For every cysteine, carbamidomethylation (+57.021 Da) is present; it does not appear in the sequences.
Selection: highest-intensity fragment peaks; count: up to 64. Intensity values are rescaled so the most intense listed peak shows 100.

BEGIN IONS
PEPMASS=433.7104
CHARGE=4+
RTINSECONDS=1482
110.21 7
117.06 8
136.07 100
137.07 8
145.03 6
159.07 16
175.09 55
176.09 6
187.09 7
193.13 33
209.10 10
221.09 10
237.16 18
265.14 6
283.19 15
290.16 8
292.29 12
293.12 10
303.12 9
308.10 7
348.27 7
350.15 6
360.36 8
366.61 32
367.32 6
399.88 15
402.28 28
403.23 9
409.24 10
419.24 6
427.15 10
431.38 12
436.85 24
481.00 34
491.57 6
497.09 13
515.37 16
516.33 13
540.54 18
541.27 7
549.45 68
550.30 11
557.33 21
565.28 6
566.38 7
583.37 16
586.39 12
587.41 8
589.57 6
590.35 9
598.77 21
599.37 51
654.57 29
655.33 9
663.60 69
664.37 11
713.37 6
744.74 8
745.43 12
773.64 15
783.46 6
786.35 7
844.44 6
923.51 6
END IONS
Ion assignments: {"175.09": "y(1) +R", "290.16": "y(2) +D", "427.15": "y(3) +H", "583.37": "y(4) +R", "292.29": "y(4)^2", "431.38": "y(6)^2 +YD", "481.00": "y(7)^2 +V", "549.45": "y(8)^2 +H", "366.61": "y(8)^3", "598.77": "y(9)^2 +V", "399.88": "y(9)^3", "663.60": "y(10)^2 +E", "744.74": "y(11)^2 +Y", "497.09": "y(11)^3", "773.64": "y(12)^2 +G", "187.09": "b(2) +VS", "409.24": "y(3)-H2O", "565.28": "y(4)-H2O", "844.44": "y(6)-NH3", "159.07": "a(2)", "110.21": "H immonium", "136.07": "Y immonium"}
Candidate: VSGYEVHVYDRHDR (confidence 0.99)
Mods: none
Formula: C75H110N24O24
Calculated monoisotopic mass: 1730.8125 Da
Explained intensity: 51%
Measured neutral mass: 1730.812 Da
Order not fixed by the main ion series: V1-S2, Y9-D10

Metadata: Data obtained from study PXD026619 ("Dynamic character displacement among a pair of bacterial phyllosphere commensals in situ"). Species in the dataset: Rhizobium sp. Leaf68 and Sphingomonas sp. Leaf257. The sample was digested using trypsin. The peptide ions were fragmented by HCD; the mass spectrometer was Orbitrap Fusion. Fragment m/z values are accurate only to about 0.5.